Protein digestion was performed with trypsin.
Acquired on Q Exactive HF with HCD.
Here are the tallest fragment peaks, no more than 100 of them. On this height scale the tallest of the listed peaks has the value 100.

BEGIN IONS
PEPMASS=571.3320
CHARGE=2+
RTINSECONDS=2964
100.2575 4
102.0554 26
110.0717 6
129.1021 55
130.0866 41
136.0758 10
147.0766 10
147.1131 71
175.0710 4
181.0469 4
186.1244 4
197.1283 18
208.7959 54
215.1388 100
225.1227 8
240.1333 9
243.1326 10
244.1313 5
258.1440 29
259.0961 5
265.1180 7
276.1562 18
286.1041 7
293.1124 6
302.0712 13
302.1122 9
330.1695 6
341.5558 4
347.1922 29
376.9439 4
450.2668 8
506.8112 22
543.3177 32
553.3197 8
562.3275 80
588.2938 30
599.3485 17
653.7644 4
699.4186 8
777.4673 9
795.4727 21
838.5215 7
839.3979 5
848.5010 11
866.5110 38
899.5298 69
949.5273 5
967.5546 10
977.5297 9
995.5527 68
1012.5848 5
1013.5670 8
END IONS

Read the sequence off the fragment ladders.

The precursor has m/z 571.3320 and charge 2+, which gives a neutral mass of 1140.649 Da.

For the y series, read from the C-terminus and start from water plus a proton (19.018):
y1 147.1131: +128.0953 = K
y2 276.1562: +129.0431 = E
y3 347.1922: +71.0360 = A
y5 543.3177: +196.1255 = a gap (could be P + V, in either order)
y6 699.4186: +156.1009 = R
y8 899.5298: +200.1112 = a gap (could be L/I + S, or T + V, in either order)
Whole peptide (MH+) minus the last y ion: 242.13 = a gap (could be E + L/I, or K + N, in either order)

b series read N-terminus first; origin at a proton (1.007):
b2 243.1326: +242.1253 = a gap (could be E + L/I, or K + N, in either order)
b3 330.1695: +87.0369 = S
b5 599.3485: +269.1790 = a gap (could be L/I + R, in either order)
b7 795.4727: +196.1242 = a gap (could be P + V, in either order)
b8 866.5110: +71.0383 = A
b9 995.5527: +129.0417 = E
What is left from the last b ion to MH+ less water: 128.09 = K

The complement of y 699.4186 lies 113.08 from b 330.1695: L/I

So far the sequence reads <gap 242.1253>SLR<gap 196.1242>AEK, with masses in place of the unread parts. Any L could be I.

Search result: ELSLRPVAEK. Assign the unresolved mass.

EL accounts for the 242.1253 gap (calc. 242.127).
PV accounts for the 196.1242 gap (calc. 196.121).
The whole peptide comes to 1140.650 Da, against 1140.649 measured.

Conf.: almost certain
Annotated peaks: 102.0554 (a1); 129.1021 (y1-H2O); 130.0866 (y1-NH3); 147.1131 (y1); 197.1283 (int(PV)); 215.1388 (a2); 225.1227 (b2-H2O); 243.1326 (b2); 258.1440 (y2-H2O); 276.1562 (y2); 330.1695 (b3); 347.1922 (y3); 450.2668 (y8(2+)); 506.8112 (y9(2+)); 543.3177 (y5); 562.3275 (p-H2O(2+)); 599.3485 (b5); 699.4186 (y6); 777.4673 (b7-H2O); 795.4727 (b7); 848.5010 (b8-H2O); 866.5110 (b8); 899.5298 (y8); 967.5546 (a9); 977.5297 (b9-H2O); 995.5527 (b9)